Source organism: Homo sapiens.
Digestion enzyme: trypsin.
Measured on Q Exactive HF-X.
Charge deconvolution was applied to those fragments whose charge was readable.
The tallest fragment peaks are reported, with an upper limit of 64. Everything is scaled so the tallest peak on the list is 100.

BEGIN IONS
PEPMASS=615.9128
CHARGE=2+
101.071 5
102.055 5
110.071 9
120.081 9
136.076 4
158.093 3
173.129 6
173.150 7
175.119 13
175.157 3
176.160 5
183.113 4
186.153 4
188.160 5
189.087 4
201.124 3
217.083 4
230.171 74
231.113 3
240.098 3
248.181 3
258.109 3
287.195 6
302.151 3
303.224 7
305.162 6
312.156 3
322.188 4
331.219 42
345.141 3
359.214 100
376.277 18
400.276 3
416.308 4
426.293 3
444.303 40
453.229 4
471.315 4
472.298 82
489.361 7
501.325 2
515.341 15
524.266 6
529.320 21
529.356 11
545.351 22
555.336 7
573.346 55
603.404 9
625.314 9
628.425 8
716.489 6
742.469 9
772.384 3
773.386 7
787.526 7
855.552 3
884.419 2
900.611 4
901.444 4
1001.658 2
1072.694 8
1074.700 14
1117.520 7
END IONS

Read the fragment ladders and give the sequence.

Charge 2+ and m/z 615.9128 put the neutral mass of the precursor at 1229.811 Da.

Beginning at water plus a proton (19.018), read the y ions from the C-terminus:
y1 376.277: +357.259 = K(+229.16)
y2 489.361: +113.084 = L/I
y3 603.404: +114.043 = N
y4 716.489: +113.085 = L/I
y5 787.526: +71.037 = A
y6 900.611: +113.085 = L/I
Whole peptide (MH+) minus the last y ion: 330.21 = T with the terminal +229.16

b ions read from the N-terminal end; the starting point is a proton (1.007):
b1 331.219: +330.212 = T with the terminal +229.16
b2 444.303: +113.084 = L/I
b3 515.341: +71.038 = A
b4 628.425: +113.084 = L/I
b5 742.469: +114.044 = N
b6 855.552: +113.083 = L/I
Last b ion to whole peptide (MH+, less water): 357.26 = K(+229.16)

With a calculated mass of 1229.811 Da, [TMT6plex]-TIALNLK[TMT6plex] is the matched peptide. The masses do not tell L from I, so that choice is not read from the ladders.

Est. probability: 0.99
Labelled peaks: 230.17 intact tag | 303.22 a1 | 331.22 b1 | 376.28 y1 | 416.31 a2 | 426.29 b2-H2O | 444.30 b2 | 489.36 y2 | 515.34 b3 | 603.40 y3 | 628.43 b4 | 716.49 y4 | 742.47 b5 | 787.53 y5 | 855.55 b6 | 900.61 y6